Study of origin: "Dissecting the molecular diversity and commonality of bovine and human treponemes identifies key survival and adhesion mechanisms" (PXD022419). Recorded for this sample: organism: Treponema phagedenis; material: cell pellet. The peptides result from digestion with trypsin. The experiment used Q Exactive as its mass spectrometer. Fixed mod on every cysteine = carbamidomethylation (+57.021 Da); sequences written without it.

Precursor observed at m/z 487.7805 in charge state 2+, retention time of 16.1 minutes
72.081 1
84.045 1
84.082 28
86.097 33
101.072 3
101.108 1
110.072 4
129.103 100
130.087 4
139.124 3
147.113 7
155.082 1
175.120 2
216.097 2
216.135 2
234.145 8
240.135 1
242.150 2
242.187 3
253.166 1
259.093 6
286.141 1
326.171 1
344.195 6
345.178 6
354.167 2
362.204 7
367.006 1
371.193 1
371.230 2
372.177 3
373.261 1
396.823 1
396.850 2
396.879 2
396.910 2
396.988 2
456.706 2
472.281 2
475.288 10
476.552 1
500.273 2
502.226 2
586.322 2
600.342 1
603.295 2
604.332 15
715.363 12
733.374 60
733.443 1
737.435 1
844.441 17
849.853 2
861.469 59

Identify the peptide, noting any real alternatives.
IKEEIQSK
How sure: high

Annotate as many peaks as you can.
84.045 E-H2O immonium
84.082 K-NH3 immonium
86.097 L/I immonium
101.072 Q immonium
101.108 K immonium
129.103 y1-H2O
130.087 y1-NH3
147.113 y1
216.097 internal QS
216.135 y2-H2O
234.145 y2
242.150 internal IQ
242.187 b2
259.093 internal EE
344.195 y3-H2O
345.178 y3-NH3
354.167 internal EEI-H2O
362.204 y3
371.193 internal EIQ
371.230 b3
372.177 internal EEI
472.281 a4
475.288 y4
500.273 b4
586.322 y5-H2O
604.332 y5
715.363 y6-H2O
733.374 y6
844.441 y7-NH3
861.469 y7

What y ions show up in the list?
y1, y2, y3, y4, y5, y6 and y7.